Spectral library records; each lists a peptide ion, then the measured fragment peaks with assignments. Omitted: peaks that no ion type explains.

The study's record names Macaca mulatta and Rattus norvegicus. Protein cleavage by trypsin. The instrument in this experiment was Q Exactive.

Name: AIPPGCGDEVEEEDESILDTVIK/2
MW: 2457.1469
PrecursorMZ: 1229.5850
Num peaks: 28
185.128 16 b2
201.122 45 int SI
245.075 17 int DE
260.195 141 y2
312.154 74 int ESI-H2O
330.162 20 int ESI
359.263 62 y3
460.309 147 y4
527.188 93 int PPGCGD
575.337 57 y5
688.421 78 y6
888.536 24 y8
1017.575 56 y9
1088.987 51 y20^2+
1089.493 97 y20^2+ isotope
1128.502 47 y21-H2O^2+
1132.603 24 y10
1137.515 999 y21^2+
1261.635 48 y11
1390.676 64 y12
1519.721 63 y13
1618.780 55 y14
1747.842 45 y15
1748.836 64 y15 isotope
1919.864 17 y17
2079.902 19 y19
2080.895 31 y19 isotope
2176.962 47 y20
Confidence in the match: 99%

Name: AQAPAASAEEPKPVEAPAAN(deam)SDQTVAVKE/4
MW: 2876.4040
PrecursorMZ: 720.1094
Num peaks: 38
200.102 859 b2
226.154 107 int PK
228.170 73 int VK
240.134 315 int APA
254.113 49 b3-NH3
259.128 142 y2-NH3
271.139 439 b3
276.155 999 y2
311.170 88 int APAA
326.170 87 int PVE
327.168 64 int PAAS
351.165 51 b4-NH3
355.160 199 int PAAN(deam)
375.223 141 y3
397.208 105 int PVEA
398.204 74 int PAASA
422.203 48 b5-NH3
446.260 258 y4
510.266 90 b6
527.245 94 int PAASAE
545.329 117 y5
551.318 79 int PKPVE
557.219 56 int PAAN(deam)SD
597.300 54 b7
622.354 308 int PKPVEA
646.376 104 y6
665.828 118 y13^2+
738.869 49 b15^2+
739.374 55 b15^2+ isotope
757.410 58 y7-NH3
889.464 88 y8
926.421 84 b10
976.496 225 y9
1023.471 80 b11
1091.521 215 y10
1162.564 177 y11
1233.594 106 y12
1330.645 121 y13
Confidence in the match: 98%